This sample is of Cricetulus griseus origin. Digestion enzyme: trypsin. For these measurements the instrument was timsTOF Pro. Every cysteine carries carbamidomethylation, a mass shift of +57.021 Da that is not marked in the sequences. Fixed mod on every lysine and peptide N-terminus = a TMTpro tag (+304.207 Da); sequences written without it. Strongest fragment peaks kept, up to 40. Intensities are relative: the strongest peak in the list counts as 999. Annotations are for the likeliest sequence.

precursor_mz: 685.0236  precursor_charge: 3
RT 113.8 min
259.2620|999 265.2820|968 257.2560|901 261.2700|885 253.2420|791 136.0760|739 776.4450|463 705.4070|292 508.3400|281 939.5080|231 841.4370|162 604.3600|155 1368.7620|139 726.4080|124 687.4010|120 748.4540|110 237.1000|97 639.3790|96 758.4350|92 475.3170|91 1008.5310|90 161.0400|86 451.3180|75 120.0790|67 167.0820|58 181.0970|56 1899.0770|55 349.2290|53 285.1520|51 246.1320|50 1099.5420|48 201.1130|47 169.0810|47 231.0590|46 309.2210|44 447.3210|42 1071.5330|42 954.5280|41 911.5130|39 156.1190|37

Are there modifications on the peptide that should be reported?
Modifications to report: none.

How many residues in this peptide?
Length: 13 residues.

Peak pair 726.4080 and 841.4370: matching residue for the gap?
The separation is 115.0290, consistent with aspartate (D) at residue mass 115.0269.

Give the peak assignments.
imm. Y at 136.0760, a2 at 447.3210, y1 at 451.3180, b2 at 475.3170, y2 at 508.3400, b3 at 604.3600, y3 at 639.3790, b4-H2O at 687.4010, b4 at 705.4070, y4 at 726.4080, a5 at 748.4540, b5-H2O at 758.4350, b5 at 776.4450, y5 at 841.4370, a6 at 911.5130, b6 at 939.5080, y6 at 954.5280, b7 at 1099.5420

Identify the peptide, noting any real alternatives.
GLETAYCIDSMGK
Confidence: secure, 99%

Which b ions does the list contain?
b2, b3, b4, b5, b6 and b7.

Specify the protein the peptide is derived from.
Polypeptide N-acetylgalactosaminyltransferase (Galnt7, A0A8C2LPC3), residues 539 to 551 (shared; other genes: 1).

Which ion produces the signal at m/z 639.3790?
m/z 639.3790: y3, the last 3 residues (MGK), charge 1+.

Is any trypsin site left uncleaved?
No site was missed.